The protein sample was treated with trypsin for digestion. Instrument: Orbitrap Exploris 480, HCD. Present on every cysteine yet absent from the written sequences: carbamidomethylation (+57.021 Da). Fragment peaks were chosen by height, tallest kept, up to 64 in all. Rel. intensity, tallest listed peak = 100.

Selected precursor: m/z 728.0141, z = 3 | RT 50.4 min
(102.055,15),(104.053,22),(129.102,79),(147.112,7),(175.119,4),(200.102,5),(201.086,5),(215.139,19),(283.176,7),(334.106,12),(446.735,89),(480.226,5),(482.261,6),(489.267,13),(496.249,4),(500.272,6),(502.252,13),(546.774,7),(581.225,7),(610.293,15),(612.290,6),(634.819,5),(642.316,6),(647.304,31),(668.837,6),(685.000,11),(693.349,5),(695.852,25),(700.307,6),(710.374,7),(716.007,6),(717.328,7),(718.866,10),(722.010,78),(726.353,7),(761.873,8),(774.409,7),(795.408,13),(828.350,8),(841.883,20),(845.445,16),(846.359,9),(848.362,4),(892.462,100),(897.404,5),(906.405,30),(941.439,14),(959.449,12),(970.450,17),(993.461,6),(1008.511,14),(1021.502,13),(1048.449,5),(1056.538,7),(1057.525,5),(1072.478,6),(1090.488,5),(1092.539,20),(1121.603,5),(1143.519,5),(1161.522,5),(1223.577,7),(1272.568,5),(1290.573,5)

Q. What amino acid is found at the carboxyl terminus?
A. Arginine (R).

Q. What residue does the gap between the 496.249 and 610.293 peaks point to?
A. Peak-to-peak difference 114.044; matches asparagine (N), residue mass 114.043.

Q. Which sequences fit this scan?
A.
* ELKECADLMAEPGKNTYGR (confidence 0.99)

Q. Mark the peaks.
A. y(8) 892.462, y(8)^2+ 446.735, p-H2O^3+ 722.010, y(17)^3+ 647.304, y(16)^2+ 906.405, imm. M 104.053, y(10) 1092.539, y(15)^2+ 841.883, a(2) 215.139, y(17)^2+ 970.450, y(5) 610.293, a(1) 102.055, b(8)-H2O 941.439, y(7) 795.408, y(9) 1021.502, y(9)-H2O^2+ 502.252, b(8) 959.449, y(18)^3+ 685.000, b(7) 846.359, b(7)-H2O 828.350, y(14)^2+ 761.873, y(10)^2+ 546.774, y(11) 1223.577, int PGK 283.176, y(13)^2+ 726.353, b(4)-H2O 482.261, y(11)^2+ 612.290, y(12)^2+ 668.837, b(9)-H2O 1072.478, b(4) 500.272, b(11)-H2O 1272.568, b(8)^2+ 480.226, b(9) 1090.488, b(11) 1290.573, y(16)-H2O^2+ 897.404, int AE 201.086, b(10) 1161.522, b(10)-H2O 1143.519, y(4) 496.249, y(1) 175.119